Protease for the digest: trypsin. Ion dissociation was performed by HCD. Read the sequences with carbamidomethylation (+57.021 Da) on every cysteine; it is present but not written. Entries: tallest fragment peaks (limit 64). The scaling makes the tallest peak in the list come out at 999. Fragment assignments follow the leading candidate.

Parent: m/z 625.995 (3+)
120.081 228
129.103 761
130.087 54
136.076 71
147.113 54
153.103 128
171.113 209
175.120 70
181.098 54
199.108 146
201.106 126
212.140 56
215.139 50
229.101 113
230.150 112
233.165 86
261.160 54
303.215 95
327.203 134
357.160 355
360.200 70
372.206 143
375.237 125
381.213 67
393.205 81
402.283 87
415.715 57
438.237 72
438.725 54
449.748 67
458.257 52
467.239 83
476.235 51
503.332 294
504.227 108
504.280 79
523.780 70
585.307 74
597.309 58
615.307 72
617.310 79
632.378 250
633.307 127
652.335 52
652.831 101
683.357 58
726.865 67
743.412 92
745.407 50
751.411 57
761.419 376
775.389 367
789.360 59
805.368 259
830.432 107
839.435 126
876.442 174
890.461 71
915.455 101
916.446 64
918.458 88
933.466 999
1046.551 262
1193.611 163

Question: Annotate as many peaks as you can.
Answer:
  120.081 imm(F)
  129.103 y1-18
  130.087 y1-17
  147.113 y1
  171.113 a2
  181.098 b2-18
  199.108 b2
  201.106 PM-28 internal
  212.140 TK-18 internal
  229.101 PM internal
  230.150 TK internal
  233.165 FL-28 internal
  261.160 FL internal
  303.215 y2
  327.203 b3
  357.160 PMQ internal
  372.206 y6-18^2+
  381.213 y6^2+
  402.283 y3
  415.715 b7^2+
  438.725 y7^2+
  467.239 y8^2+
  503.332 y4
  504.227 PMQF internal
  523.780 y9^2+
  597.309 y10^2+
  617.310 PMQFL internal
  632.378 y5
  652.335 y11-18^2+
  652.831 y11-17^2+
  683.357 b6
  726.865 y12^2+
  743.412 y6-18
  761.419 y6
  775.389 y13^2+
  830.432 b7
  839.435 y14^2+
  876.442 y7
  915.455 y8-18
  916.446 y8-17
  933.466 y8
  1046.551 y9
  1193.611 y10

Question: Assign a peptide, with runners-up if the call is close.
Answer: PTKPMQFLGDEETVRK [0.99]

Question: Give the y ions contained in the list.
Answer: y1, y2, y3, y4, y5, y6, y7, y8, y9, y10, y12, y13 and y14.